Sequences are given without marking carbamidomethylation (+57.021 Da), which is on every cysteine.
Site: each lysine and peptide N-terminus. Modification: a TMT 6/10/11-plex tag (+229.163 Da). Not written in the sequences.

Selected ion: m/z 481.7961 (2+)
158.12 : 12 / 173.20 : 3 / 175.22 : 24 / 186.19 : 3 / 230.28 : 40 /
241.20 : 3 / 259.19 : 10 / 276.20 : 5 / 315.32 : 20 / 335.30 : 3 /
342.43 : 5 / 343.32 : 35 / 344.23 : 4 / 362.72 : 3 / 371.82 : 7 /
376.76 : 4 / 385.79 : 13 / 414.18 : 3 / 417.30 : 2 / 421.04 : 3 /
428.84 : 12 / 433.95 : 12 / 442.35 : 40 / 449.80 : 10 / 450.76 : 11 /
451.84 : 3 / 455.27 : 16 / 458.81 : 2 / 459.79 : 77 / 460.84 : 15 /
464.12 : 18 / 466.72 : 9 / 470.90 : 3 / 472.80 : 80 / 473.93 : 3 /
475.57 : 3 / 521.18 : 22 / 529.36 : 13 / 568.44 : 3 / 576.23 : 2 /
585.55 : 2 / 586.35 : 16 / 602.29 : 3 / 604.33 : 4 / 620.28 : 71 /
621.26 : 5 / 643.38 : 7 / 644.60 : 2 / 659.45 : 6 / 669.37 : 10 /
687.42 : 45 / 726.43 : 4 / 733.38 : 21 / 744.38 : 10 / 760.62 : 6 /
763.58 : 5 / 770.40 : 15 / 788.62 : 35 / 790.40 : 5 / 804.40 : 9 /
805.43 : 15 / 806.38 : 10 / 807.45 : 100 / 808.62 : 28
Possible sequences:
1. IVSGTTR (99%)
Precursor mass error: +1.8 ppm | Explained intensity: 48% | Bond coverage: 6 of 6 | Protein: Citrate lyase alpha chain (PAPYR_9652, A0ABQ8U7X2) | Organism: Paratrimastix pyriformis | Precursor neutral mass: 961.578 Da | Residues whose order the peaks leave open: none
Peak annotations: y1-NH3 = 158.12, y1 = 175.22, y2-NH3 = 259.19, y2 = 276.20, a1 = 315.32, b1 = 343.32, a2 = 414.18, y4-NH3 = 417.30, b2 = 442.35, p-H2O 2+ = 472.80, y5 = 521.18, b3 = 529.36, b4-H2O = 568.44, b4 = 586.35, y6-H2O = 602.29, y6 = 620.28, y6 M+1 = 621.26, a5 = 659.45, b5-H2O = 669.37, b5 = 687.42, b6-H2O = 770.40, b6 = 788.62

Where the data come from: The sample originates from Paratrimastix pyriformis. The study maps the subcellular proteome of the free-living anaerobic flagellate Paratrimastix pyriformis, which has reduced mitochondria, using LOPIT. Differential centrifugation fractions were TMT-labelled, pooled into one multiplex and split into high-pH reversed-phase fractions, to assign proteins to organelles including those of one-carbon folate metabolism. The sample: material: cells; tmt channels: differential centrifugation subcellular fractions (LOPIT). The enzyme used for digestion was trypsin. Precursors were fragmented using CID; instrument: Orbitrap Fusion. Expect fragment mass errors of up to 0.5 m/z.